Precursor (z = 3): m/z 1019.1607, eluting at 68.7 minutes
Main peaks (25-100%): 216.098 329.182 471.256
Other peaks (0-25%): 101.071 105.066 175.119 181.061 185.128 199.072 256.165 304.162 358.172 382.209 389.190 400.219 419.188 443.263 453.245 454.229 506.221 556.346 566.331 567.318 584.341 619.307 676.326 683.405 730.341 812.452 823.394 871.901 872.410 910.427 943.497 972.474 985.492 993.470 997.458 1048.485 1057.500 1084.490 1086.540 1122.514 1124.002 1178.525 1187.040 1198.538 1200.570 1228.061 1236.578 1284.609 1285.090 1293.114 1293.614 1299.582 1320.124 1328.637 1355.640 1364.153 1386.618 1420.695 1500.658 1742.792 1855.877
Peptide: SQIAAIVEMQELKNSTN[Deamidated]SSSFGLSDERI - 60%; alternatively SQIAAIVEMQELKN[Deamidated]STNSSSFGLSDERI - 30%
The fragments leave the site open.
Annotated peaks for the first candidate: 101.071 (imm. Q) | 185.128 (internal IA) | 199.072 (b2-NH3) | 216.098 (b2) | 256.165 (internal IAA) | 329.182 (b3) | 382.209 (b4-H2O) | 400.219 (b4) | 453.245 (b5-H2O) | 454.229 (b5-NH3) | 471.256 (b5) | 556.346 (a6) | 566.331 (b6-H2O) | 567.318 (b6-NH3) | 584.341 (b6) | 619.307 (y5) | 683.405 (b7) | 812.452 (b8) | 871.901 (y16^2+) | 872.410 (y16^2+ iso1) | 943.497 (b9) | 1048.485 (y19-NH3^2+) | 1122.514 (y20^2+) | 1178.525 (y21-NH3^2+) | 1187.040 (y21^2+) | 1200.570 (b11) | 1228.061 (y22-NH3^2+) | 1236.578 (y22^2+) | 1284.609 (y23-NH3^2+) | 1293.114 (y23^2+) | 1293.614 (y23^2+ iso1) | 1320.124 (b25^2+) | 1328.637 (y24^2+) | 1355.640 (y25-NH3^2+) | 1364.153 (y25^2+) | 1420.695 (y26^2+) | 1500.658 (y14) | 1742.792 (y16) | 1855.877 (y17)

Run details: The sample material stems from Homo sapiens. Conditions of this sample: strain: Jurkat; extract: K-GG peptide immunoprecipitation; method: SILAC triple labelling (light/medium/heavy), basic reversed-phase fractionation; fraction: basic reversed-phase fraction 5. The experiment used HCD for fragmentation.